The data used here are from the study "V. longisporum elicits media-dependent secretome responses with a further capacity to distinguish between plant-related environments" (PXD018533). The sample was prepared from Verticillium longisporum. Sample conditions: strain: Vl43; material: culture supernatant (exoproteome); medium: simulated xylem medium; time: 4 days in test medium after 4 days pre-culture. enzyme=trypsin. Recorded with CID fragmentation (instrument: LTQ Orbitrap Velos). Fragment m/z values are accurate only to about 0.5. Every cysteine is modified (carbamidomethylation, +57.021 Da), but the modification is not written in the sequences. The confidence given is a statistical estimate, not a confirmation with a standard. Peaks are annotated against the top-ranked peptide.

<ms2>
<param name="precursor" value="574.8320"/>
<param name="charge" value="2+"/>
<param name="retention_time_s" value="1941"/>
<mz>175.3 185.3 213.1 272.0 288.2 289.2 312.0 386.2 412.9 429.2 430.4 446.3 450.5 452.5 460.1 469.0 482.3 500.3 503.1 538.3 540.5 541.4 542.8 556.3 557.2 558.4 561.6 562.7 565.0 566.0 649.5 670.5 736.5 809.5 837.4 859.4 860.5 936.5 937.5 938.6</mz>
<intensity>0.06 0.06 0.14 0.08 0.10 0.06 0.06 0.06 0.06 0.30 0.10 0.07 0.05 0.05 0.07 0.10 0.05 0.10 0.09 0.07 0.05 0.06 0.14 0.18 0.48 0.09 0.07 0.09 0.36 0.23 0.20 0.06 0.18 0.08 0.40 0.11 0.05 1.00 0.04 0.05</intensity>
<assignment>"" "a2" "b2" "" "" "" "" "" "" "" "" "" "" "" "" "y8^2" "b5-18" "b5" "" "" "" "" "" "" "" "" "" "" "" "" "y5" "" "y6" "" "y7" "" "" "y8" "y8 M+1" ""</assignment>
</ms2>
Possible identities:
1) VIVTSPEYLK | 0.90
Modified residues: none; Molecular formula: C54H89N11O16; Calculated monoisotopic mass: 1147.6489 Da; Share of listed intensity explained: 40%; Bond coverage: 4 of 9; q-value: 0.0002; Precursor neutral mass: 1147.649 Da; Order not shown by the fragments: V1-I2, P6-K10